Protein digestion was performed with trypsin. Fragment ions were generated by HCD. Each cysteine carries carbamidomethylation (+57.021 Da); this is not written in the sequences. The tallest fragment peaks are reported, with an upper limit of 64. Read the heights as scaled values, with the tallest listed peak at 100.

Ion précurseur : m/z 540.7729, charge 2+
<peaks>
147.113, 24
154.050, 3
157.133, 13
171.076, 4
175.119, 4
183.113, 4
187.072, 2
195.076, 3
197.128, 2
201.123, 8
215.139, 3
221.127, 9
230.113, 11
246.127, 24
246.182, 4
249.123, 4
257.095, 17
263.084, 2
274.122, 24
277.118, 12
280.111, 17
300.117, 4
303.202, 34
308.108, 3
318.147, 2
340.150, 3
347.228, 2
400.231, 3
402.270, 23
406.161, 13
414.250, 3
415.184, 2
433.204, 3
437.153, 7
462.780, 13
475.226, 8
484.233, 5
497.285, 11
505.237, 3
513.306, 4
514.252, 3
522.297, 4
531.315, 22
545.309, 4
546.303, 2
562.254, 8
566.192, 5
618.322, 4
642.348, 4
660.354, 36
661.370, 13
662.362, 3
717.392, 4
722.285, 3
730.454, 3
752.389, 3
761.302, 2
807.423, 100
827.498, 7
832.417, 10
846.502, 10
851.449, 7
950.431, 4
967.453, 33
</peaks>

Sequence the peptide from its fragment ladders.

The precursor ion (m/z 540.7729, charge 2+) has a neutral mass of 1079.531 Da.

Here is the y series, read from the C-terminus and starting from water plus a proton (19.018):
y1 147.113: +128.095 = K
y2 246.182: +99.069 = V
y3 303.202: +57.020 = G
y4 402.270: +99.068 = V
y5 531.315: +129.045 = E
y6 660.354: +129.039 = E
y7 807.423: +147.069 = F
y8 967.453: +160.030 = C(+57.02)
From: last y ion; to: whole peptide (MH+); difference: 113.09 = L/I

The assignment is LCFEEVGVK, and calculation gives its mass as 1079.532 Da. The masses do not tell L from I, so that choice is not read from the ladders.

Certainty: very high, 99%
Marked peaks:
147.113: y1
246.127: a2
246.182: y2
249.123: internal FE-CO
274.122: b2
277.118: internal FE
280.111: internal CF-CO
303.202: y3
308.108: internal CF
402.270: y4
406.161: internal FEE
415.184: internal EEVG
475.226: y8-H2O^2
484.233: y8^2
513.306: y5-H2O
531.315: y5
566.192: internal CFEE
642.348: y6-H2O
660.354: y6
807.423: y7
950.431: y8-NH3
967.453: y8